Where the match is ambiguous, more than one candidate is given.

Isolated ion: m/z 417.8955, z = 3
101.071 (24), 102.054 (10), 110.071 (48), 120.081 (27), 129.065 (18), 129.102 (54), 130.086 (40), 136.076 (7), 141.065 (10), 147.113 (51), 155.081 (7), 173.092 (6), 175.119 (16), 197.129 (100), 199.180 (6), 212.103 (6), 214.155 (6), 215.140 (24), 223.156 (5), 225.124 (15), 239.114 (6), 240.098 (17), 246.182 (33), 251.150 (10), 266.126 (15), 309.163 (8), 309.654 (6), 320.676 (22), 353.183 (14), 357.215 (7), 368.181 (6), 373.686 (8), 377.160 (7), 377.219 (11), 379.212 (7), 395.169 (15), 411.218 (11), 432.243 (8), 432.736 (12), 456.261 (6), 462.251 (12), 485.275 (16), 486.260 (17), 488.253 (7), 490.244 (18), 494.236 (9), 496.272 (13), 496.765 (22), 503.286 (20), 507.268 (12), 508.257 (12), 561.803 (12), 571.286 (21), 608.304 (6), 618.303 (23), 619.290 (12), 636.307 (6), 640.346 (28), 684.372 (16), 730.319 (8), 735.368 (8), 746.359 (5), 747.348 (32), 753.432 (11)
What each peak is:
147.113: y1
246.182: y2
503.286: y4
640.346: y5
320.676: y5++
753.432: y6
377.219: y6++
129.102: y1-H2O
130.086: y1-NH3
357.215: y3-H2O
485.275: y4-H2O
486.260: y4-NH3
432.243: y7-H2O++
432.736: y7-NH3++
496.272: y8-H2O++
496.765: y8-NH3++
225.124: b2-H2O
353.183: b3-H2O
102.054: a1
215.140: a2
223.156: int. LH-CO
251.150: int. LH
266.126: int. HQ
377.160: int. HQE-H2O
379.212: int. QLH
395.169: int. HQE
494.236: int. HQEV
507.268: int. QQLH
508.257: int. LHQE
101.071: Q immonium
110.071: H immonium
Peptide: ELQQLHQEVK, 99%
Mods: none | Intensity explained: 56% | Backbone bonds with an ion: 5 of 9 | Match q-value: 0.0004 | Organism: Toxoplasma gondii | Precursor neutral mass: 1250.665 Da | Order not fixed by the main ion series: E1-Q4, Q7-E8

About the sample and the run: The sample originates from Toxoplasma gondii ME49. The sample: strain: ME49; extract: in-gel tryptic digest. Enzymatic digestion was performed using trypsin. The data come from Orbitrap Eclipse.